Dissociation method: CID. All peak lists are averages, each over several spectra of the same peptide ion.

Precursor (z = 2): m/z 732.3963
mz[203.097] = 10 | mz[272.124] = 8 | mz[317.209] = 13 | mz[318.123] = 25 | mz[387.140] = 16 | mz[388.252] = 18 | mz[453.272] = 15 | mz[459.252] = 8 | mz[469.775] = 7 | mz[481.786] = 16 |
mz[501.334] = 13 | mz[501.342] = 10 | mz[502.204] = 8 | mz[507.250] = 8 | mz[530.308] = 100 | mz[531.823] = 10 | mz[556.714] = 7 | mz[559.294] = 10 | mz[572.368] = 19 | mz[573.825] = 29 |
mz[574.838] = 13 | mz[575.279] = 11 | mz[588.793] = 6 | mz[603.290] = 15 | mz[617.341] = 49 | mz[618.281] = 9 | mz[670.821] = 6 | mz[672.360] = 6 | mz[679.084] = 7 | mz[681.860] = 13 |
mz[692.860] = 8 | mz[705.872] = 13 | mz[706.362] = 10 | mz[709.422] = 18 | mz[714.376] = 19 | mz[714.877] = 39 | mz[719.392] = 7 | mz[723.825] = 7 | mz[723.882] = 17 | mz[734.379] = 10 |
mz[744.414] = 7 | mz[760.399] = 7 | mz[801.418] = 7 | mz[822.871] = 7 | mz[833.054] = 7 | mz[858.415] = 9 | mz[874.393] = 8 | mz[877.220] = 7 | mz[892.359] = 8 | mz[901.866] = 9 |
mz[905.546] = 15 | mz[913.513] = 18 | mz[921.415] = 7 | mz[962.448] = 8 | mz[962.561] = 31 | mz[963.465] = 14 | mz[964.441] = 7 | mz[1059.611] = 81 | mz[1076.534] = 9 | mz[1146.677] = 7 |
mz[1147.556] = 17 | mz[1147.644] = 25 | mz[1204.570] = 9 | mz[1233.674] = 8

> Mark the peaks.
{"317.209": "y3", "388.252": "y4", "501.334": "y5", "572.368": "y6", "709.422": "y7", "905.546": "y9", "453.272": "y9^2+", "962.561": "y10", "481.786": "y10^2+", "1059.611": "y11", "530.308": "y11^2+", "573.825": "y12^2+", "1233.674": "y13", "617.341": "y13^2+", "681.860": "y14^2+", "318.123": "b3", "502.204": "b5", "1076.534": "b11", "1147.556": "b12", "1204.570": "b13", "387.140": "b4-18", "874.393": "b9-18", "203.097": "a2", "723.882": "p-17^2+", "272.124": "internal-SSP", "559.294": "internal-PGPVHA"}

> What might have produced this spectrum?
TESSPGPVHALAGLK
P(correct): 99%

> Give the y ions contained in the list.
y3, y4, y5, y6, y7, y9, y10, y11, y12, y13 and y14.

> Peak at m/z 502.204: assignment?
m/z 502.204 = b5; the first 5 residues (TESSP), charge 1+.